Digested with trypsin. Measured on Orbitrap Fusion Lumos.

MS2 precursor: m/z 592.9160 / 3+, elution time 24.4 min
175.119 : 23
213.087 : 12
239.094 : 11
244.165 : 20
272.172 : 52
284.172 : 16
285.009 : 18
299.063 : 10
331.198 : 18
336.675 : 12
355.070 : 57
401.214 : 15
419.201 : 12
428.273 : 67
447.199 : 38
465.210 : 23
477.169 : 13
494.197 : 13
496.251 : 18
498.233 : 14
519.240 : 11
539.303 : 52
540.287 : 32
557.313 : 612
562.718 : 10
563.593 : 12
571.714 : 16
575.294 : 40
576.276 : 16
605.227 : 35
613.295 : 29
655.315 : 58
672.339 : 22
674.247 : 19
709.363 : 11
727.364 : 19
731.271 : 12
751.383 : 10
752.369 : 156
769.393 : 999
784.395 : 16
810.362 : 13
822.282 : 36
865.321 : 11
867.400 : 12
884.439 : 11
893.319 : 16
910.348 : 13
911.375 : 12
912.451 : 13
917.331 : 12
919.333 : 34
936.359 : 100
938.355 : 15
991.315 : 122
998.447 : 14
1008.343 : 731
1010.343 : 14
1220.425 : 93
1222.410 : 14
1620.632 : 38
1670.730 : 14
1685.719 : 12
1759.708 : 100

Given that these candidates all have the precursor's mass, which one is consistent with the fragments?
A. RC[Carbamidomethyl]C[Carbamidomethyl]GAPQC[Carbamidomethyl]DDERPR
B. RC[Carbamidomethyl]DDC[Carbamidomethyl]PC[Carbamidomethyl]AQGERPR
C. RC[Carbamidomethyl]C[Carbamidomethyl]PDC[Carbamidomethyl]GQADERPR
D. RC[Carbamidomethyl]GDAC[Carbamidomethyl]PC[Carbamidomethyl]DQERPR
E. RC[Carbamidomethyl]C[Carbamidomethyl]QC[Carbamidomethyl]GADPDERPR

It's E: RC[Carbamidomethyl]C[Carbamidomethyl]QC[Carbamidomethyl]GADPDERPR. Counting the matched b and y ions gives 10 for A, 6 for B, 9 for C, 6 for D and 14 for E.

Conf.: firm
Assigned peaks: 175.12 -> y1, 213.09 -> internal DP, 272.17 -> y2, 336.68 -> y5^2, 428.27 -> y3, 477.17 -> b3, 498.23 -> y9-17^2, 539.30 -> y4-18, 540.29 -> y4-17, 557.31 -> y4, 605.23 -> b4, 655.32 -> y5-17, 672.34 -> y5, 751.38 -> y6-18, 752.37 -> y6-17, 769.39 -> y6, 822.28 -> b6, 865.32 -> a7, 867.40 -> y7-17, 893.32 -> b7, 991.32 -> b8-17, 1008.34 -> b8, 1220.43 -> b10, 1620.63 -> y13